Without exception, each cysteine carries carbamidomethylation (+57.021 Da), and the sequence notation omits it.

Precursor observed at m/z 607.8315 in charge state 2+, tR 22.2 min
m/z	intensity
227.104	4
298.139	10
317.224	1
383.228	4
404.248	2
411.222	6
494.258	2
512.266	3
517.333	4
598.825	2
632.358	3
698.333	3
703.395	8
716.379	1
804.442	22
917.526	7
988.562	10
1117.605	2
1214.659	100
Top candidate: PEAITADISGLK - firm, 99%
Mods: none | Formula: C53H91N13O19 | Calculated mass: 1213.6554 Da | Mass error: -5.7 ppm | Matched intensity: 99% | Cleavages seen: 8 of 11 | Protein match: Large ribosomal subunit protein bL25 (rplY, B2UL21) | Location: 140-151 | Organism: Akkermansia muciniphila | Residues whose order the peaks leave open: S9-K12
Peak identities:
227.104: b2
298.139: b3
383.228: a4
404.248: y4
411.222: b4
494.258: b5-H2O
512.266: b5
517.333: y5
598.825: precursor-H2O++
632.358: y6
698.333: b7
703.395: y7
804.442: y8
917.526: y9
988.562: y10
1117.605: y11
1214.659: precursor

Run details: The sample under study is from Akkermansia muciniphila ATCC BAA-835. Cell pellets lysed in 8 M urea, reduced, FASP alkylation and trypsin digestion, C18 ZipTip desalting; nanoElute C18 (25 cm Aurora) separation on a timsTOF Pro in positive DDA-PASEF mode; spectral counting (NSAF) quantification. The protein sample was treated with trypsin for digestion. These spectra were measured on timsTOF Pro.